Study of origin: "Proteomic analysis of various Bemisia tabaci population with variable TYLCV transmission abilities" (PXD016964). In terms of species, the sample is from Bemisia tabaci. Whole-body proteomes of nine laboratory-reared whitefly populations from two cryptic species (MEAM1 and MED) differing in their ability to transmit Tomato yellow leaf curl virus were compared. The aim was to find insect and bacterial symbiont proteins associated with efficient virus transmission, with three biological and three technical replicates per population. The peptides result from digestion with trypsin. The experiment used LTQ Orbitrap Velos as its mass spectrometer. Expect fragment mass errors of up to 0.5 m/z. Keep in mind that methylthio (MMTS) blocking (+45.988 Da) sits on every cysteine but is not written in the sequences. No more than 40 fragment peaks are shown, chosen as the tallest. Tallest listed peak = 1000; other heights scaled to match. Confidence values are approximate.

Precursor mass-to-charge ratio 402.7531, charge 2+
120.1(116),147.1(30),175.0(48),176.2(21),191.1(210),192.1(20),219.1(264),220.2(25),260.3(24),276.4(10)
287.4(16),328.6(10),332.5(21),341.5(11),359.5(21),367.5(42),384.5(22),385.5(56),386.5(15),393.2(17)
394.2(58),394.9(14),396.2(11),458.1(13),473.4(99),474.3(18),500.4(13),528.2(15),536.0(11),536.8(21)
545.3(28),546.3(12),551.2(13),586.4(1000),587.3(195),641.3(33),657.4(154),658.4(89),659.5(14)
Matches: {"FALNVIK": "almost certain"}
Molecular formula: C39H65N9O9
Calculated monoisotopic mass: 803.4905 Da
Precursor mass error: +1.4 ppm
Intensity explained: 74%
Neutral mass: 803.492 Da
Ion assignments: y(1) (147.1), y(2) (260.3), y(4) (473.4), y(5) (586.4), y(6) (657.4), b(2) (219.1), b(5) (545.3), b(6)-NH3 (641.3), a(2) (191.1), y(4) iso1 (474.3), b(5) iso1 (546.3), y(5) iso1 (587.3)